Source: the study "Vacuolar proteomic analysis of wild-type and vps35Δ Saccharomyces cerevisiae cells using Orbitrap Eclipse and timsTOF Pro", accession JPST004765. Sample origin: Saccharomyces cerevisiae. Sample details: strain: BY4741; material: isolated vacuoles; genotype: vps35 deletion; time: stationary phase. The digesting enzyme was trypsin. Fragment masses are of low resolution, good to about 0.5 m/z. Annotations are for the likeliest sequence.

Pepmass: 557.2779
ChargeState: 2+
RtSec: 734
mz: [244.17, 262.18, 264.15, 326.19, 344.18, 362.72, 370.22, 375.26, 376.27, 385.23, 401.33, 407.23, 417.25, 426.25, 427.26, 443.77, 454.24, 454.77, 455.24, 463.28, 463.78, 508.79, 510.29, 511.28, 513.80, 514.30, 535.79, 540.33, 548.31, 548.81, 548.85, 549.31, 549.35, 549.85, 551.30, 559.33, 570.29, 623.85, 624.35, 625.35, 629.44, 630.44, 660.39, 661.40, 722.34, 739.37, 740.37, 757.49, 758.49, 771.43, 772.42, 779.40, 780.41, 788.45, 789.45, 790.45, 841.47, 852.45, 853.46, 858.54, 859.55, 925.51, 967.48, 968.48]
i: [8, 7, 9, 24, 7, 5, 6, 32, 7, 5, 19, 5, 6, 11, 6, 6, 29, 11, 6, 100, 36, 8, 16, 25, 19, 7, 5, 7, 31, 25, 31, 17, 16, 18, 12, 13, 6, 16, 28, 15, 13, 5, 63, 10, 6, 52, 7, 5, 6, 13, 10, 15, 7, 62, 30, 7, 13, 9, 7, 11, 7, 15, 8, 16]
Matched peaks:
244.17 y2-H2O
262.18 y2
326.19 b3
375.26 y3
376.27 y3 isotope
426.25 a4
454.24 b4
463.28 y8++
511.28 b5
513.80 y9++
548.31 precursor-H2O++
624.35 b6
625.35 b6 isotope
660.39 y6
661.40 y6 isotope
722.34 b7-NH3
739.37 b7
740.37 b7 isotope
771.43 y7-NH3
788.45 y7
789.45 y7 isotope
852.45 b8
925.51 y8
967.48 b9
Matches:
#1 STHQGLDLDK - high, 99%
Modified residues: none | Molecular formula: C46H76N14O18 | Calculated mass: 1112.5462 Da | Backbone bonds with an ion: 9 of 9 | Peptide ends: one end was not made by the enzyme